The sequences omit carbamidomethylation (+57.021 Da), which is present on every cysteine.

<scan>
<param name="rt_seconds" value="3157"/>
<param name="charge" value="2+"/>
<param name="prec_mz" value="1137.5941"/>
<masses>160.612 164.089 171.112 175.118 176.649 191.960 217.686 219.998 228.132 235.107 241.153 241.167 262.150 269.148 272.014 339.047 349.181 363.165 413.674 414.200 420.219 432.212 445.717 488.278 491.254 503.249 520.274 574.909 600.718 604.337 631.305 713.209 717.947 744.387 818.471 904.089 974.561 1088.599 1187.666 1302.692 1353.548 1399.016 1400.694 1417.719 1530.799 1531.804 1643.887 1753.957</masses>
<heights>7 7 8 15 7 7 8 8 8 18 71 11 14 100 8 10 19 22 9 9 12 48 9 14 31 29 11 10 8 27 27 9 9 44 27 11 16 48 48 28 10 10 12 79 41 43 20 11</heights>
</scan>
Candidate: (+26)-EIYAQLIDDVNGVTILAASSR - 0.90
Modifications: an acetaldehyde adduct on the N-terminus
Calculated monoisotopic mass: 2273.1903 Da
Error: -7.3 ppm
Matched intensity: 80%
Bonds covered: 17 of 20
Source protein: Large ribosomal subunit protein uL18 (rplR, A5FN05)
Protein positions: 37-57
Species: Flavobacterium johnsoniae
Neutral mass: 2273.174 Da
Residues whose order the peaks leave open: E1-I2, G12-V13, T14-I15
Explained peaks:
y1	175.118
internal YA	235.107
a2	241.153
y2	262.150
b2	269.148
y3	349.181
internal YAQ	363.165
b3-H2O	414.200
y4	420.219
b3	432.212
y5	491.254
b4	503.249
y6	604.337
b5	631.305
b6	744.387
y8	818.471
y10	974.561
y11	1088.599
y12	1187.666
y13	1302.692
y14-NH3	1400.694
y14	1417.719
y15	1530.799
y15 isotope	1531.804
y16	1643.887

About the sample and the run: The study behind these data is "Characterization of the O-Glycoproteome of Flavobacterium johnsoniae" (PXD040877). Sample from Flavobacterium johnsoniae UW101. Recorded for this sample: strain: UW101; material: soluble fraction; extract: SDS-PAGE gel bands, trypsin digest. Digestion protease: trypsin. Mass spectrometer: Orbitrap Fusion Lumos.